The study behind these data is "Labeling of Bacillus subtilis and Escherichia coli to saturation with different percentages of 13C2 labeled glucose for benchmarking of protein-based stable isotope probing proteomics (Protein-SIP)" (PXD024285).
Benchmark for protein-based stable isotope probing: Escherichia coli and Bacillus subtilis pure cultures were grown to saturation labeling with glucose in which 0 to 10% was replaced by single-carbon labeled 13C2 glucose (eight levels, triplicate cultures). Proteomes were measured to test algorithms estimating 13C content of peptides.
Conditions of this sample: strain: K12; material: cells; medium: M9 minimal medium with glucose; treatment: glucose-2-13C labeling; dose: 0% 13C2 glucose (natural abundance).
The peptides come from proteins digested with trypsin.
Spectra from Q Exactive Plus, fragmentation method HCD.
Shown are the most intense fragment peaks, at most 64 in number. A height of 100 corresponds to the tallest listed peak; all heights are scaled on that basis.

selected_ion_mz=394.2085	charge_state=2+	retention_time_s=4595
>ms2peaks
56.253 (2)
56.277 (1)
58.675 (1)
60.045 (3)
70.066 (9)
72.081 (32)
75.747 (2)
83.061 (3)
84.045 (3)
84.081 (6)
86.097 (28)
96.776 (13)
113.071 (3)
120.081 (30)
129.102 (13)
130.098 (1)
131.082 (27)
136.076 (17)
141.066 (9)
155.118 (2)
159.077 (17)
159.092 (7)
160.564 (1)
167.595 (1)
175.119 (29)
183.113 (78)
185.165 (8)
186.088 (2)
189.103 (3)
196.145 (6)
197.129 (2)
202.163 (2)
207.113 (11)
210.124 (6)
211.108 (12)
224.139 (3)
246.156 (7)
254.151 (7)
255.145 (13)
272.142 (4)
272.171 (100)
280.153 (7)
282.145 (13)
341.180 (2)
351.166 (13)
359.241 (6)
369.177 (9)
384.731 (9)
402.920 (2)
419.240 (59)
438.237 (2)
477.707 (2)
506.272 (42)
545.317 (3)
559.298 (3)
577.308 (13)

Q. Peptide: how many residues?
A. 7 amino acid residues.

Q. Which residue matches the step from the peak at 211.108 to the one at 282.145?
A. Peak-to-peak difference 71.037; matches alanine (A), residue mass 71.037.

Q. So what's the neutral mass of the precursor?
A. In daltons, 786.402, from (m/z − 1.00728) × 2.

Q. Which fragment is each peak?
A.
- y1, 175.119
- y2, 272.171
- y3, 419.240
- y4, 506.272
- y5, 577.308
- b2, 211.108
- b3, 282.145
- b4, 369.177
- y2-NH3, 255.145
- y5-H2O, 559.298
- y5-H2O++, 280.153
- b4-H2O, 351.166
- a1, 84.045
- a2, 183.113
- a3, 254.151
- a4, 341.180
- internal-AS-CO, 131.082
- internal-AS-H2O, 141.066
- internal-AS, 159.077
- imm S, 60.045
- imm P, 70.066
- imm V, 72.081
- imm F, 120.081

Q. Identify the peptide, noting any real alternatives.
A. (-17.03)-QVASFPR
Conf.: high
Next best: nothing close

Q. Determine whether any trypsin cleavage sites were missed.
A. None were missed.